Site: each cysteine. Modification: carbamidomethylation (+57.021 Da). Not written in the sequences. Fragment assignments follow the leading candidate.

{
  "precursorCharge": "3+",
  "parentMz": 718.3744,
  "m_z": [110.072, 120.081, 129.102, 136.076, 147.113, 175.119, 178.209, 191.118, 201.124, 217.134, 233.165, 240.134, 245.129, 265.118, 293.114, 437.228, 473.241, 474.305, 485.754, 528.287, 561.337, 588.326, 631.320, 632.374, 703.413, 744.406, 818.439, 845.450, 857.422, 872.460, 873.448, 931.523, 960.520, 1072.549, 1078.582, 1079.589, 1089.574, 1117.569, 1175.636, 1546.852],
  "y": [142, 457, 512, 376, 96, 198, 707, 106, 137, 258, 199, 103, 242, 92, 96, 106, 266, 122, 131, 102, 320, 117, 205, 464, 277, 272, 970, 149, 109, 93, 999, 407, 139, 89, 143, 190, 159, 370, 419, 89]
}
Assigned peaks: nothing assigned
First choice: no confident match
Observed mass: 2152.101 Da

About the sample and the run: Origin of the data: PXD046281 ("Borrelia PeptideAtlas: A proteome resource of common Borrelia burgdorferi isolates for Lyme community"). Source organism: Borreliella burgdorferi. The sample: run type: fraction series; strain: B31-5A4; extract: total proteome, high pH reversed-phase fractionation; fraction: fraction 11.